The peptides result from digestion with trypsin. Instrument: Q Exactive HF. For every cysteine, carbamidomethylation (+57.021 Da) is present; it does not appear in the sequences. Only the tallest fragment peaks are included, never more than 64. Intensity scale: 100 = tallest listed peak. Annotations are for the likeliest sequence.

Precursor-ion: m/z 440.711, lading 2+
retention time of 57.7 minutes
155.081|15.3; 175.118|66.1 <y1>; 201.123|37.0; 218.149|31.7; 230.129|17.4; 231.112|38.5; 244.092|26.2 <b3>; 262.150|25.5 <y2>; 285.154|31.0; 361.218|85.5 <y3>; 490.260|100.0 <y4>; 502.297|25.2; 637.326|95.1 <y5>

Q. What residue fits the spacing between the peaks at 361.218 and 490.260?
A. The interval measures 129.042 and matches glutamate (E), residue mass 129.043.

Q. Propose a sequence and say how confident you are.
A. GGEFEVSR
Chance of being right: 99%

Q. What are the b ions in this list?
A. b3.

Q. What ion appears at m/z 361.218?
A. For m/z 361.218, the assignment is y3: the last 3 residues (VSR), charge 1+.

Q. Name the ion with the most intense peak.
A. The peak at m/z 490.260 is assigned to y4, which represents the last 4 residues (EVSR), charge 1+.